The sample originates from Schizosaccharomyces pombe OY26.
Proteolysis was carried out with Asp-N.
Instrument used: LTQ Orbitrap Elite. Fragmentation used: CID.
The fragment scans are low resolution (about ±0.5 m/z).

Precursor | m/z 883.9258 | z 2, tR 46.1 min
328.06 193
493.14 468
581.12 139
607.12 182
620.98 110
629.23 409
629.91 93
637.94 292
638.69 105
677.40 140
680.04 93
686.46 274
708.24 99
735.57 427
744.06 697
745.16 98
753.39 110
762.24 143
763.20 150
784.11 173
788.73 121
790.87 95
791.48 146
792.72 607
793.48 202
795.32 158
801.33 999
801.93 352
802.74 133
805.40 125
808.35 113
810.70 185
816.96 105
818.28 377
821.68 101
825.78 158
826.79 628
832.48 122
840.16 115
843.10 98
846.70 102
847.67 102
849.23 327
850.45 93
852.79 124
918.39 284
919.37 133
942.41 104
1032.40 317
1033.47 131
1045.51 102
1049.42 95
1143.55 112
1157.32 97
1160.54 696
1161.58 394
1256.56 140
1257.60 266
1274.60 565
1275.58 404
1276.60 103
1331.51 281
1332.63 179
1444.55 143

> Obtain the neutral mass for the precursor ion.
Taking the proton mass 1.00728 off the m/z and then multiplying by 2 gives 1765.837 Da.

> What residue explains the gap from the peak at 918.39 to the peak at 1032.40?
The residue matching the gap of 114.01 is asparagine (N), residue mass 114.04.

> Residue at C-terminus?
F (phenylalanine).

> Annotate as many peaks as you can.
{"b13++": 801.33, "b12++": 744.06, "b9": 1160.54, "y13++": 826.79, "b10": 1274.60, "y4": 493.14, "b10 M+1": 1275.58, "b9 M+1": 1161.58, "y7": 849.23, "b8": 1032.40, "b10++": 637.94, "b7": 918.39, "b11++": 686.46, "b10-NH3": 1257.60, "y5": 607.12, "y12++": 762.24, "b10-H2O": 1256.56, "b7 M+1": 919.37, "b8 M+1": 1033.47, "b6": 805.40, "b9-NH3": 1143.55}

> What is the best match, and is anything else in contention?
DKYNRQINKNPDDF [confident, 99%]